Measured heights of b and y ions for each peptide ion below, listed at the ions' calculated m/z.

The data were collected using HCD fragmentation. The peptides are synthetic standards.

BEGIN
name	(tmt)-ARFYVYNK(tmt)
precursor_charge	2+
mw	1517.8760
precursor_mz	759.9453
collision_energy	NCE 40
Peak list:
301.21 [41.2] b1
376.28 [100.0] y1
457.31 [54.6] b2
490.32 [52.6] y2
604.38 [10.3] b3
609.85 [7.2] y7(2+)
653.38 [57.7] y3
752.45 [94.8] y4
767.44 [12.4] b4
866.51 [11.3] b5
915.51 [19.6] y5
1029.57 [12.4] b6
1062.58 [18.6] y6
1143.61 [15.5] b7
END

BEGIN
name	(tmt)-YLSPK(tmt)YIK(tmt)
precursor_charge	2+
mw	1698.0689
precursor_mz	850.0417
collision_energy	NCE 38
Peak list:
376.28 [78.0] y1
393.23 [100.0] b1
489.36 [28.0] y2
506.32 [67.0] b2
524.33 [9.0] b5(2+)
553.87 [48.0] y5(2+)
593.35 [70.0] b3
597.39 [26.0] y6(2+)
605.87 [20.0] b6(2+)
652.42 [24.0] y3
653.93 [18.0] y7(2+)
662.41 [11.0] b7(2+)
1009.68 [5.0] y4
1047.66 [19.0] b5
1106.73 [67.0] y5
1193.77 [35.0] y6
1210.72 [16.0] b6
1306.85 [21.0] y7
1323.81 [16.0] b7
END

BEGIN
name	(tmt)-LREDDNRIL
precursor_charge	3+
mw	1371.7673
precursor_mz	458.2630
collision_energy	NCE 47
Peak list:
132.10 [20.0] y1
245.19 [6.0] y2
250.18 [38.0] b2(2+)
314.70 [16.0] b3(2+)
343.25 [69.0] b1
372.22 [93.0] b4(2+)
401.29 [10.0] y3
429.73 [100.0] b5(2+)
486.75 [35.0] b6(2+)
515.33 [63.0] y4
515.77 [3.0] y8(2+)
628.40 [2.0] b3
630.36 [13.0] y5
745.38 [7.0] y6
858.45 [6.0] b5
874.43 [5.0] y7
972.49 [7.0] b6
END

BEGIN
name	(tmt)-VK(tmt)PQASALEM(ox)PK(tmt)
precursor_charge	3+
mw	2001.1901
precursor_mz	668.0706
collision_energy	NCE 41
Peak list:
237.17 [8.0] y2(2+)
329.24 [22.0] b1
343.75 [22.0] b2(2+)
376.28 [27.0] y1
392.28 [2.0] b3(2+)
456.31 [33.0] b4(2+)
473.33 [100.0] y2
491.83 [34.0] b5(2+)
535.34 [81.0] b6(2+)
570.86 [72.0] b7(2+)
620.36 [5.0] y3
627.40 [35.0] b8(2+)
686.50 [23.0] b2
691.92 [25.0] b9(2+)
749.41 [4.0] y4
862.49 [1.0] y5
911.61 [6.0] b4
982.64 [6.0] b5
1069.68 [7.0] b6
1140.71 [8.0] b7
1316.71 [1.0] y10
1382.84 [7.0] b9
1626.93 [2.0] b11
END

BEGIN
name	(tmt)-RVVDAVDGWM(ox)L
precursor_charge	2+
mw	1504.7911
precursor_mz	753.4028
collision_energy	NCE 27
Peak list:
279.14 [31.0] y2
385.74 [1.0] b5(2+)
386.27 [2.0] b1
435.27 [4.0] b6(2+)
465.22 [4.0] y3
492.79 [100.0] b7(2+)
521.30 [6.0] b8(2+)
522.24 [8.0] y4
584.41 [4.0] b3
614.34 [37.0] b9(2+)
637.27 [3.0] y5
687.86 [90.0] b10(2+)
699.44 [25.0] b4
770.47 [3.0] b5
807.37 [7.0] y7
869.54 [10.0] b6
922.40 [1.0] y8
984.57 [18.0] b7
1041.59 [8.0] b8
1227.67 [14.0] b9
END

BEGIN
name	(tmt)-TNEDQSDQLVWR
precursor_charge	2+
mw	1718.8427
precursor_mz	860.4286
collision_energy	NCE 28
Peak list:
175.12 [36.4] y1
331.22 [18.2] b1
361.20 [18.2] y2
445.26 [9.1] b2
574.30 [18.2] b3
689.33 [72.7] b4
701.41 [100.0] y5
817.39 [9.1] b5
1019.45 [54.5] b7
1031.53 [36.4] y8
1147.51 [18.2] b8
1260.59 [9.1] b9
1359.66 [9.1] b10
END

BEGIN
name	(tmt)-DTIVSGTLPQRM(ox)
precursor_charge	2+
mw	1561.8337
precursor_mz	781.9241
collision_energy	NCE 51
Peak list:
166.05 [5.0] y1
345.20 [76.0] b1
446.24 [100.0] b2
559.33 [89.0] b3
658.40 [47.0] b4
745.43 [22.0] b5
802.45 [28.0] b6
903.50 [13.0] b7
1016.58 [3.0] b8
END